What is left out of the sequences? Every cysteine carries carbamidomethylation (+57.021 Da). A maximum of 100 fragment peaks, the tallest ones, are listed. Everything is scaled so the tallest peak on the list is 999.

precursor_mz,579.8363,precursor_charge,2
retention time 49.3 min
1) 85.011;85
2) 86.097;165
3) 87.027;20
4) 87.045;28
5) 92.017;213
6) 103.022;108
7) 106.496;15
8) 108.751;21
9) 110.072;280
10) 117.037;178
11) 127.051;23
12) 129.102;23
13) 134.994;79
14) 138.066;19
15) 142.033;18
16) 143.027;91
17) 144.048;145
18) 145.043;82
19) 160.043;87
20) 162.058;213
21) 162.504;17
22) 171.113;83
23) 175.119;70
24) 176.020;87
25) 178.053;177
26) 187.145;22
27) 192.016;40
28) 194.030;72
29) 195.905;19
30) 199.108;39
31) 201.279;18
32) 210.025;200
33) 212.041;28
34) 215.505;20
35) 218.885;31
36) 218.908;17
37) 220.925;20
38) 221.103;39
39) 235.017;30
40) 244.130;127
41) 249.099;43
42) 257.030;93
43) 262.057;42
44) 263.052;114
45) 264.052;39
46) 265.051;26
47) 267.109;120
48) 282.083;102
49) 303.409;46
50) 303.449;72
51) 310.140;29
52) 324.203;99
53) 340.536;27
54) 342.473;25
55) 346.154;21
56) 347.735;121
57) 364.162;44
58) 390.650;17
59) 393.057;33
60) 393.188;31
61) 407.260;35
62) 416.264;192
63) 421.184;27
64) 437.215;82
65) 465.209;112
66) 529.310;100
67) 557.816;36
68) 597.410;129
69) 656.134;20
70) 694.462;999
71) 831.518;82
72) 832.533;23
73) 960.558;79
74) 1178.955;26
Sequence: TPEHPPIVLR
Reliability: confident
Modified residues: none
Formula: C53H87N15O14
Calculated monoisotopic mass: 1157.6557 Da
Explained intensity: 45%
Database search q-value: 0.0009
Protein: Uncharacterized protein, isoform A (Dvir\GJ14769, B4MEJ1)
Species: Drosophila virilis
Labelled peaks: 694.462 -> y6, 110.072 -> immonium H, 416.264 -> y7^2, 86.097 -> immonium L/I, 597.410 -> y5, 347.735 -> y6^2, 267.109 -> internal-EH, 465.209 -> b4, 529.310 -> y9^2, 171.113 -> a2, 831.518 -> y7, 437.215 -> a4, 960.558 -> y8, 175.119 -> y1, 364.162 -> internal-PEH, 249.099 -> internal-EH-H2O, 199.108 -> b2, 310.140 -> b3-H2O, 346.154 -> internal-PEH-H2O

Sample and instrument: The biological source of the sample is Drosophila virilis. Experimental condition: treatment: FLAG-only control pull-down; extract: anti-FLAG affinity purification, on-bead tryptic digest. Protein cleavage by trypsin. Run on Q Exactive HF, fragmented with HCD.